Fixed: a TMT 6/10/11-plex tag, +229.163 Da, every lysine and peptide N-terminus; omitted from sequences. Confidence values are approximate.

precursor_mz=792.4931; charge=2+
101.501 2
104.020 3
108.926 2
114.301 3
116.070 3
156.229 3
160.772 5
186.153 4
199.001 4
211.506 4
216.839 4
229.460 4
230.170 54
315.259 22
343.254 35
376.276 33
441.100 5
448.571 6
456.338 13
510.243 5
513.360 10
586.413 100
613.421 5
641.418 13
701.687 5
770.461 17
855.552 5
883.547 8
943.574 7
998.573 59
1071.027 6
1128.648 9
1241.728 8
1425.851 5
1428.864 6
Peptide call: LLGQEIDPLK
Conf.: very strong
PTMs: only the fixed ones
Molecular formula: C67[13C]8H128N14[15N]2O20
Intensity explained: 83%
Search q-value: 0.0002
Protein: Kynurenine--oxoglutarate transaminase 1 (KYAT1, A0A8I3PS03)
Position in protein: 117-126
Precursor neutral mass: 1582.972 Da
Peak identities: 230.17 (cleaved tag) | 315.26 (a1) | 343.25 (b1) | 376.28 (y1) | 456.34 (b2) | 513.36 (b3) | 586.41 (y3) | 613.42 (a4) | 641.42 (b4) | 770.46 (b5) | 855.55 (a6) | 883.55 (b6) | 943.57 (y6) | 998.57 (b7) | 1128.65 (y8) | 1241.73 (y9)

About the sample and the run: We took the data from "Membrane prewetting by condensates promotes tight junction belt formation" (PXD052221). Source organism: Canis lupus familiaris. The protease used was trypsin. The instrument in this experiment was Orbitrap Fusion Lumos.